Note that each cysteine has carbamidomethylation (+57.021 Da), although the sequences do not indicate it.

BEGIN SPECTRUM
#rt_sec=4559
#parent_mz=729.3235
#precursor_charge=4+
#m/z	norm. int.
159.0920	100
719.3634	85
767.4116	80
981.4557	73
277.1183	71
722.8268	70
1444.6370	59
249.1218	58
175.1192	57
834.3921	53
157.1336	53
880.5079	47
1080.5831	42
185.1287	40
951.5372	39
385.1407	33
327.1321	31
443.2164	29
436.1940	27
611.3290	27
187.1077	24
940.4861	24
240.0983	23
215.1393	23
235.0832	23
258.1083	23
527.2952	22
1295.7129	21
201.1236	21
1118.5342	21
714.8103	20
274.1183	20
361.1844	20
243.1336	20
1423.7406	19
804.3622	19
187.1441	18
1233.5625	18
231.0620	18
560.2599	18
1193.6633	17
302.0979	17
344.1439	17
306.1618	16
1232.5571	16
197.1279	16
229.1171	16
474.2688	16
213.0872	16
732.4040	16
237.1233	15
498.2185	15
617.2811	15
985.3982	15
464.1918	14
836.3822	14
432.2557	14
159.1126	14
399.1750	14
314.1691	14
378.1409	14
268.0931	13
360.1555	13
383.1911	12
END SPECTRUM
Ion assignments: immonium W (159.0920), y5 (719.3634), y7 (981.4557), b2 (277.1183), y11++ (722.8268), y11 (1444.6370), a2 (249.1218), y1 (175.1192), y6 (834.3921), internal PDN (327.1321), y3 (443.2164), y8 (1118.5342), y12++ (804.3622), y9 M+1 (1233.5625), internal DDA (302.0979), internal IDD (344.1439), y2 (306.1618), y9 (1232.5571), internal PDNH (464.1918), internal NHF (399.1750)
Candidate: FEIDDATLDWTYPDNHFDYIHMR 99%
Mods: none
Formula: C133H180N32O41S
Matched intensity: 45%
Bonds covered: 11 of 22
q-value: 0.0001
Organism: Madurella mycetomatis
Observed mass: 2913.265 Da

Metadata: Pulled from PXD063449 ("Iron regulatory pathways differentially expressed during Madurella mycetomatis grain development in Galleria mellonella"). The sample material stems from Madurella mycetomatis. Sample details: strain: MM55; material: mycelia; treatment: iron limitation; time: 7 days; medium: iron-deplete yeast nitrogen base with glucose and glutamine, pH 6.5; extract: SDS lysate, FASP tryptic digest. Proteolysis was carried out with trypsin. Precursors were fragmented using HCD; instrument: Q Exactive.